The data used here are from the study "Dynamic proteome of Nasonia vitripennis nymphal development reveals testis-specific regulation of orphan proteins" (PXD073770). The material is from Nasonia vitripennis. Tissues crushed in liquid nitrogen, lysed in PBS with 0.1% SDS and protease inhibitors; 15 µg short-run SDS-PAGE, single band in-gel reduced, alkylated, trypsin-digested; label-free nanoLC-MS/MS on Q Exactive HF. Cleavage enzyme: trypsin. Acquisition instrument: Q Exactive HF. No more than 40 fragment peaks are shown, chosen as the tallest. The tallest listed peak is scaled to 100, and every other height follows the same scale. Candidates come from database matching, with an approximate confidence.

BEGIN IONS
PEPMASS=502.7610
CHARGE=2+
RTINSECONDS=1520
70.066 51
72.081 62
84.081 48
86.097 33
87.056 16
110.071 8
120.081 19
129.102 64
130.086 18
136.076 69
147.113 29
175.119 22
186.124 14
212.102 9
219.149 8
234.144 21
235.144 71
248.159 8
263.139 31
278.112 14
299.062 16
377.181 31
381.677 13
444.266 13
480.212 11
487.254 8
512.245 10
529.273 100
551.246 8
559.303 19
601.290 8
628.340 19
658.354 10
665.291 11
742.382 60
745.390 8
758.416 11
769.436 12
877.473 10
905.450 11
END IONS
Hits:
1. VYNVPQER: 0.99
Formula: C44H69N13O14 | Calculated monoisotopic mass: 1003.5087 Da | Share of listed intensity explained: 56% | Cleavages seen: 5 of 7 | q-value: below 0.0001 | Measured neutral mass: 1003.507 Da
Labelled peaks: y1 = 175.12, y4 = 529.27, y5 = 628.34, y6 = 742.38, y7 = 905.45, b2 = 263.14, b3 = 377.18, y4-NH3 = 512.25, a2 = 235.14, YN internal = 278.11, imm(P) = 70.07, imm(V) = 72.08, imm(N) = 87.06, imm(Y) = 136.08